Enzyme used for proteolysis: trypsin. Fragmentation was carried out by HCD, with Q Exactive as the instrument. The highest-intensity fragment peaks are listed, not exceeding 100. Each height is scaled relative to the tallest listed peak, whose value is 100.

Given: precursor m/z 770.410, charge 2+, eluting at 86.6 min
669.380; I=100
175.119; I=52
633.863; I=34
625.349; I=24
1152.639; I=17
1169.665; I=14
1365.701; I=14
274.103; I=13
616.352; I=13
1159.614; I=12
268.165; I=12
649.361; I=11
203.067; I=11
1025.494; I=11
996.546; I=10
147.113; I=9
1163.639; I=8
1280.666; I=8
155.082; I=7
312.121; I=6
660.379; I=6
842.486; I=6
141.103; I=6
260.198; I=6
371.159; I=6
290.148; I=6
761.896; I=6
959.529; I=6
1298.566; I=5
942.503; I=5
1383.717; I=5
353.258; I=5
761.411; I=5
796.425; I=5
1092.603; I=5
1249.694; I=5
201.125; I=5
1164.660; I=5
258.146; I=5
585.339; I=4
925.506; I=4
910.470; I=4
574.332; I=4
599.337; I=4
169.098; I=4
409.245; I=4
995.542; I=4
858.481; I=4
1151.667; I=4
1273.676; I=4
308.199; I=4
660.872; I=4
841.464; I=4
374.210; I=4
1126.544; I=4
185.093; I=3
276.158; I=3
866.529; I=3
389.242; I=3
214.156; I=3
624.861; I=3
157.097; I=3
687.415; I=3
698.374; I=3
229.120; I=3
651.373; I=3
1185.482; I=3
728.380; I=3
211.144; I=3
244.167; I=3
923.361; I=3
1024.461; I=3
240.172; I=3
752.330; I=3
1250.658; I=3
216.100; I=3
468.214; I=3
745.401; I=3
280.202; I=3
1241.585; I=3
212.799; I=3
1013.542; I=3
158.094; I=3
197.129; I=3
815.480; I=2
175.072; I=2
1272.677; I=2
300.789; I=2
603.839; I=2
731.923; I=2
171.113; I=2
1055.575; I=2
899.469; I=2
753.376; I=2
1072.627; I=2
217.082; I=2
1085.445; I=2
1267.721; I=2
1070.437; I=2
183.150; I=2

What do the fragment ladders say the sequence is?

In neutral form, the 2+ precursor at m/z 770.410 has a mass of 1538.805 Da.

Starting from water plus a proton (19.018), the y series reads from the C-terminus:
y1 175.119: +156.101 = R
y2 290.148: +115.029 = D
y ion 616.352: +326.204 = a stretch that the mass alone does not identify
y ion 745.401: +129.049 = E
y ion 858.481: +113.080 = L/I
y ion 959.529: +101.048 = T
y ion 1072.627: +113.098 = L/I
y ion 1169.665: +97.038 = P
The last y ion falls 370.15 short of MH+, which corresponds to a stretch that the mass alone does not identify

b ions in order from the N-terminus, measured from a proton (1.007):
b2 203.067: +202.060 = possibly A + M, or D + S (order not shown)
b3 274.103: +71.036 = A
b4 371.159: +97.056 = P
b5 468.214: +97.055 = P
b ion 1365.701: +897.487 = a stretch that the mass alone does not identify
Going from the last b ion to the whole peptide (MH+ minus water): 156.10 = R

These steps get as far as [202.060]APPLTLE[326.204]DR, leaving the gaps open. Each L may be isoleucine.

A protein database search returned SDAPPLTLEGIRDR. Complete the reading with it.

The gap of 202.060 is SD, calculated 202.059.
The gap of 326.204 is GIR, calculated 326.207.
The whole peptide comes to 1538.805 Da, against 1538.805 measured.

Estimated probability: 0.99
Matched peaks:
* 669.38 = y12^2+
* 175.12 = y1
* 633.86 = y11^2+
* 625.35 = y11-17^2+
* 1152.64 = y10-17
* 1169.67 = y10
* 1365.70 = b13
* 274.10 = b3
* 616.35 = y5
* 203.07 = b2
* 660.38 = y12-18^2+
* 141.10 = int(AP-28)
* 371.16 = b4
* 290.15 = y2
* 761.90 = parent-17^2+
* 959.53 = y8
* 942.50 = y8-17
* 761.41 = parent-18^2+
* 1249.69 = y11-17
* 585.34 = y10^2+
* 599.34 = y5-17
* 169.10 = int(AP)
* 409.25 = int(PPLT)
* 858.48 = y7
* 1151.67 = y10-18
* 308.20 = int(PPL)
* 660.87 = y12-17^2+
* 841.46 = y7-17
* 624.86 = y11-18^2+
* 651.37 = int(PPLTLE)
* 728.38 = y6-17
* 211.14 = int(PL)
* 1250.66 = b12
* 468.21 = b5
* 745.40 = y6
* 158.09 = y1-17
* 175.07 = a2
* 171.11 = int(GI)
* 1055.58 = y9-17
* 1072.63 = y9
* 183.15 = int(PL-28)